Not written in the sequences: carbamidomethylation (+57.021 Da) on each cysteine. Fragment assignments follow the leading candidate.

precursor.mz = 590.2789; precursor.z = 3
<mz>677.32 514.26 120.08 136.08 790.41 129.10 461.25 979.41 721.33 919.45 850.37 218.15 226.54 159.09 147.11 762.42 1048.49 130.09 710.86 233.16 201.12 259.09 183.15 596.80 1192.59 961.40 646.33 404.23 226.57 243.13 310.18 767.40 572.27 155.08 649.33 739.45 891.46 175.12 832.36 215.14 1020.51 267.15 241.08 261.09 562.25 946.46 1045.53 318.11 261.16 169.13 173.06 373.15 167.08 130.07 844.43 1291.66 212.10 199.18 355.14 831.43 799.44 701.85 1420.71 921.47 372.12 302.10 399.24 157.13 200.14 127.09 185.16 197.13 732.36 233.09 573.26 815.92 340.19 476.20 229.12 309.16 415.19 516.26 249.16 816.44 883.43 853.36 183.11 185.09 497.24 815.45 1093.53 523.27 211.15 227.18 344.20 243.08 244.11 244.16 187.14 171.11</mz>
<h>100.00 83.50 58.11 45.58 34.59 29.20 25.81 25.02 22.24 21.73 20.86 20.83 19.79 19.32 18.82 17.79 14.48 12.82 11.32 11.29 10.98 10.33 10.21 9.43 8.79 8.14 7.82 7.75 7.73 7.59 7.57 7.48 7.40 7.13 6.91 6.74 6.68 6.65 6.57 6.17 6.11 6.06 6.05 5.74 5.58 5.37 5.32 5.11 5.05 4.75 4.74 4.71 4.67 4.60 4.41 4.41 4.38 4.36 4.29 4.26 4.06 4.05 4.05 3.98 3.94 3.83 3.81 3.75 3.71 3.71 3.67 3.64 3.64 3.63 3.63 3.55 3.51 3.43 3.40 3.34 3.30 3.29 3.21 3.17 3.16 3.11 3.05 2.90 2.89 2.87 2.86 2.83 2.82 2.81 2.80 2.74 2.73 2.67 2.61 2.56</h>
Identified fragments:
- 677.32: b_5+
- 514.26: b_4+
- 136.08: imm Y
- 790.41: b_6+
- 129.10: y_1-H2O+
- 461.25: y_4+
- 979.41: y_8+
- 721.33: y_6+
- 919.45: b_7+
- 850.37: y_7+
- 218.15: y_2+
- 159.09: imm W
- 147.11: y_1+
- 762.42: a_6+
- 1048.49: b_8+
- 130.09: y_1-NH3+
- 201.12: y_2-NH3+
- 259.09: internal EE
- 961.40: y_8-H2O+
- 404.23: y_3+
- 243.13: internal LE
- 649.33: a_5+
- 891.46: a_7+
- 832.36: y_7-H2O+
- 215.14: internal LE-CO
- 1020.51: a_8+
- 241.08: internal EE-H2O
- 261.09: internal EM
- 318.11: internal MEG
- 373.15: internal EGW
- 355.14: internal EGW-H2O
- 399.24: b_3+
- 200.14: y_2-H2O+
- 127.09: b_2-NH3++
- 233.09: internal EM-CO
- 573.26: y_5-NH3+
- 497.24: b_4-NH3+
- 243.08: internal EM-H2O
- 244.11: internal GW
Interpretation: RLEDYIEEMEGWAK
Conf.: 0.99
Alternative assignments: none in contention
Mass error: +0.6 ppm
Intensity explained: 64%
Backbone bonds with an ion: 10 of 13
Taxon: Fervidobacterium pennivorans
Order not shown by the fragments: R1-E3, M9-E10

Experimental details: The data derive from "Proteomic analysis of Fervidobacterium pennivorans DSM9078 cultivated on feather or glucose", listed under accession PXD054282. Sample from Fervidobacterium pennivorans DSM 9078. The sample: strain: DSM 9078; genome: CP003260. The peptides result from digestion with trypsin. Instrument for these spectra: Orbitrap Exploris 480.